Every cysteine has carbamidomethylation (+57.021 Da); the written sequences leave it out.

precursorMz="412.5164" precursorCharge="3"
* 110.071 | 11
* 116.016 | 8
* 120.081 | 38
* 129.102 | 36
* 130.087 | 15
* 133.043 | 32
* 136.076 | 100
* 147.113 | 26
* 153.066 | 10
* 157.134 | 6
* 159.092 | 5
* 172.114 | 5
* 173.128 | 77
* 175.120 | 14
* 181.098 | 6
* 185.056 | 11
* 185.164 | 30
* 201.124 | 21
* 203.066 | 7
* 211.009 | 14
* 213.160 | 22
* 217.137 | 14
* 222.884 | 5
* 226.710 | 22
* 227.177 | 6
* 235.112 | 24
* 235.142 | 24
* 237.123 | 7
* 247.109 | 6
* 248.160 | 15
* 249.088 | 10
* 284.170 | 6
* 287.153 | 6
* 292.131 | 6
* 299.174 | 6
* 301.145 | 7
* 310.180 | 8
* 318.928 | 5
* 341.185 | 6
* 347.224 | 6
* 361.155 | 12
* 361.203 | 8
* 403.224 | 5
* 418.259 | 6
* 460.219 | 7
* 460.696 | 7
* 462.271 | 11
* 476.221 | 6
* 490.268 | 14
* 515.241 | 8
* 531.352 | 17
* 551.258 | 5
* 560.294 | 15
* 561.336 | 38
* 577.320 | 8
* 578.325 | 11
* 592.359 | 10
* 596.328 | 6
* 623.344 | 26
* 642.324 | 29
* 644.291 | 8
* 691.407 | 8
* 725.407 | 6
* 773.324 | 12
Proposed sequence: SLDFEECAHK (0.95)
Formula: C52H78N14O19S; Error: -1.2 ppm; Intensity explained: 31%; Bonds covered: 7 of 9; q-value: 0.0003; Neutral mass: 1234.527 Da; Order not shown by the fragments: S1-L2, C7-A8
Peak identities: 147.11 is y1, 284.17 is y2, 515.24 is y4, 644.29 is y5, 773.32 is y6, 460.70 is y7^2, 201.12 is b2, 129.10 is y1-18, 130.09 is y1-17, 173.13 is a2, 110.07 is imm. H, 120.08 is imm. F, 133.04 is imm. C(cam)

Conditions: In terms of species, the sample is from Homo sapiens. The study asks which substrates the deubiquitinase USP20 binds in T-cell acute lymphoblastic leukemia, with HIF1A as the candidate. Sample conditions: material: cell lysate immunoprecipitate; genotype: USP20-Flag overexpression; treatment: anti-Flag (USP20-Flag) pull-down. Protein digestion was performed with trypsin. Source instrument: Orbitrap Exploris 480. Note that fragments of known charge are reported as if singly charged.